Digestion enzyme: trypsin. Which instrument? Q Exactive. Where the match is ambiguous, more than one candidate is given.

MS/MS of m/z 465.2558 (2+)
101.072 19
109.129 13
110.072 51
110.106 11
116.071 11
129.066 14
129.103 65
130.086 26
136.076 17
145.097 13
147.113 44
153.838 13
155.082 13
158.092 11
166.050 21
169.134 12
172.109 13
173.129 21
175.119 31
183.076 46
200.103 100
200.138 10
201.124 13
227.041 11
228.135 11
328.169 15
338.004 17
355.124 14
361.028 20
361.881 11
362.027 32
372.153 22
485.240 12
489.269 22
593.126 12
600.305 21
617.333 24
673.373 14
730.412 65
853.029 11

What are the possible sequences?
AQIQGDAVK
Confidence in the match: 99%

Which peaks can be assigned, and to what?
147.113 (y1) | 489.269 (y5) | 617.333 (y6) | 730.412 (y7) | 200.103 (b2) | 129.103 (y1-H2O) | 130.086 (y1-NH3) | 600.305 (y6-NH3) | 183.076 (b2-NH3) | 172.109 (a2) | 372.153 (internal QGDA) | 101.072 (imm. Q)

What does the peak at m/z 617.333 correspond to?
At m/z 617.333: y6, corresponding to the last 6 residues (QGDAVK), charge 1+.

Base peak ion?
m/z 200.103 is labelled b2, which refers to the first 2 residues (AQ), charge 1+.

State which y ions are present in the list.
y1, y5, y6 and y7.

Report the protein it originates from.
Large ribosomal subunit protein uL6 (rplF, Q7WRA8), residues 96 to 104.